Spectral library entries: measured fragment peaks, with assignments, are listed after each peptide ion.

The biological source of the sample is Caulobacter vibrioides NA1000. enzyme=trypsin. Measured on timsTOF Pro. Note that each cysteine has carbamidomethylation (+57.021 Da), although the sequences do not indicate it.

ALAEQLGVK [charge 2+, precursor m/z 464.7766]
254.142; 1
257.124; 1
258.089; 2
264.100; 2
281.161; 1
282.143; 1
303.204; 7 y3
304.200; 2
325.177; 2
329.146; 8 int AEQ
350.903; 1
353.173; 1
353.182; 1
355.238; 1
357.192; 1
371.187; 4
374.226; 1
375.220; 1
398.241; 1 int QLGV
411.183; 1
416.286; 11 y4
428.229; 1
429.761; 2
434.235; 1
434.251; 1
442.229; 1 int LAEQ
452.243; 1
471.227; 1
481.237; 3
488.293; 1
499.252; 5
509.273; 2
510.292; 1
526.335; 2
527.321; 10 y5-NH3
544.328; 1
544.346; 14 y5
553.296; 5
564.314; 2
570.321; 4
580.307; 3
592.323; 2
597.341; 1
598.318; 2
599.322; 3
655.378; 3 y6-H2O
665.319; 2
673.385; 27 y6
701.380; 2
702.484; 1
726.413; 5 y7-H2O
727.399; 4 y7-NH3
744.390; 6
744.424; 100 y7
754.414; 2
780.398; 3
833.589; 3
857.505; 9 y8
Reliability: 0.99

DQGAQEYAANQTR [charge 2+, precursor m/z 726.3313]
244.091; 9 b2
244.100; 5
257.125; 5 int QGA
269.954; 5
283.100; 6 b3-H2O
355.123; 15 b4-NH3
372.151; 27 b4
380.149; 5
389.899; 6
404.225; 11 y3
430.629; 6
465.151; 9
465.177; 8
472.711; 5
482.195; 5 b5-H2O
483.187; 12 b5-NH3
498.205; 6
500.208; 5 b5
509.166; 5
518.267; 53 y4
521.094; 5
531.754; 10 y9-H2O^2
534.261; 5
538.740; 6
540.736; 9
541.260; 6
541.758; 7
550.227; 4
574.191; 6
587.262; 9
589.301; 30
589.308; 28 y5
594.204; 6
604.788; 10 y11^2
604.850; 5
611.241; 6 b6-H2O
612.238; 23 b6-NH3
620.266; 5
631.262; 9
633.283; 5
660.340; 69 y6
661.806; 6
668.821; 5 y12^2
672.312; 5
700.811; 5
703.815; 6
720.320; 5
792.318; 21 b7
823.404; 59 y7
864.358; 6
935.411; 7 y8-NH3
936.454; 5
952.447; 54 y8
997.520; 6
1063.496; 7 y9-NH3
1080.510; 48 y9
1081.487; 6
1151.538; 7 y10
1208.526; 7
1208.556; 19 y11
1209.589; 5
1416.622; 25
1433.642; 31
1451.654; 100 parent
Reliability: 0.99